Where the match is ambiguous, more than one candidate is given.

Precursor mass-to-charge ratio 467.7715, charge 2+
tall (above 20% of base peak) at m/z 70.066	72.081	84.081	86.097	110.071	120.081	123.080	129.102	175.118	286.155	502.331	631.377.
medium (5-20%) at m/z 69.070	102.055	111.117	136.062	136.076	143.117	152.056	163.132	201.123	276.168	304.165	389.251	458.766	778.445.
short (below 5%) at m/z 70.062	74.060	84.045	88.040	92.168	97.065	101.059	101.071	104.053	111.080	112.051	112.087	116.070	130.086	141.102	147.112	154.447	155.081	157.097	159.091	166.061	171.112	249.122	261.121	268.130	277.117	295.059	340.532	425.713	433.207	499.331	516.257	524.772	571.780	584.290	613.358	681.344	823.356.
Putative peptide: K(fo)FEILTR
Estimated confidence: toss-up
Other candidates: (fo)-KFEILTR, long shot
Protein match: Threonine--tRNA ligase (thrS, B8GZS7)
Residues: 61-67
Species: Caulobacter vibrioides
Observed mass: 933.528 Da
Peak identities under the best match: 74.060 = imm. T, 84.045 = imm. E-H2O, 86.097 = imm. L/I, 102.055 = imm. E, 112.087 = imm. R-NH3, 120.081 = imm. F, 129.102 = a1, 175.118 = y1, 249.122 = FE-CO internal, 276.168 = y2, 277.117 = FE internal, 286.155 = b2-H2O, 304.165 = b2, 389.251 = y3, 433.207 = b3, 458.766 = prec-H2O++, 502.331 = y4, 631.377 = y5, 778.445 = y6

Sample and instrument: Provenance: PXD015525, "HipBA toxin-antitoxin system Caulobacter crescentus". Species sampled: Caulobacter vibrioides NA1000. Sample conditions: strain: NA1000; material: cells; genotype: wild type; time: exponential phase; medium: PYE; extract: SCX fraction, IMAC phosphopeptide enrichment. The peptides come from proteins digested with trypsin. Acquisition: HCD on Q Exactive.